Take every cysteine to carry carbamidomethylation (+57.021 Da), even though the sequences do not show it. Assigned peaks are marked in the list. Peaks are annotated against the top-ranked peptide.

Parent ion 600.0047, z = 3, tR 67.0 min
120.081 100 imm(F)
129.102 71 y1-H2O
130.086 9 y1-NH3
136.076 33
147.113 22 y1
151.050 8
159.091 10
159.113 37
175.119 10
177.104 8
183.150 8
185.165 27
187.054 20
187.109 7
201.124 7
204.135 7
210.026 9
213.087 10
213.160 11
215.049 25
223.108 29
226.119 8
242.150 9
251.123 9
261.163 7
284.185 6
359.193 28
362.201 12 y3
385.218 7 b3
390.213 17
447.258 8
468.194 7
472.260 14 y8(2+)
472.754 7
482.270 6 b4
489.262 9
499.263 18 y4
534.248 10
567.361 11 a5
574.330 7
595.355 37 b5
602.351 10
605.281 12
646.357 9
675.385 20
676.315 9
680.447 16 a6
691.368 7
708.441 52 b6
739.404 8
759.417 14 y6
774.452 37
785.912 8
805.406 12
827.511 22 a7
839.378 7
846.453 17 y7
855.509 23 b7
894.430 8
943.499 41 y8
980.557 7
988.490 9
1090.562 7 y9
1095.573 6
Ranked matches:
- IRDPILFPSFIHSQK - very high, 99%
Modified residues: none; Chemical formula: C85H132N22O21; Calculated monoisotopic mass: 1796.9937 Da; Backbone bonds with an ion: 10 of 14; Protein's organism: Homo sapiens; Neutral mass: 1796.992 Da; Cleavage: one end was not made by the enzyme

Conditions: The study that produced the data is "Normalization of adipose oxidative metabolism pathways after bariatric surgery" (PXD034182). Derived from Homo sapiens. Label-free proteomics of human abdominal subcutaneous and visceral adipose tissue from people with severe obesity undergoing bariatric surgery, follow-up subcutaneous samples 6 months after surgery, and tissue from nonobese controls. The aim is to characterise obesity- and surgery-related changes in adipose mitochondrial and oxidative metabolism pathways. Recorded for this sample: material: subcutaneous abdominal adipose tissue; clinical group: morbid obesity; time: baseline (at surgery). The peptides result from digestion with trypsin. The measurements used Q Exactive HF as the mass spectrometer and HCD for fragmentation.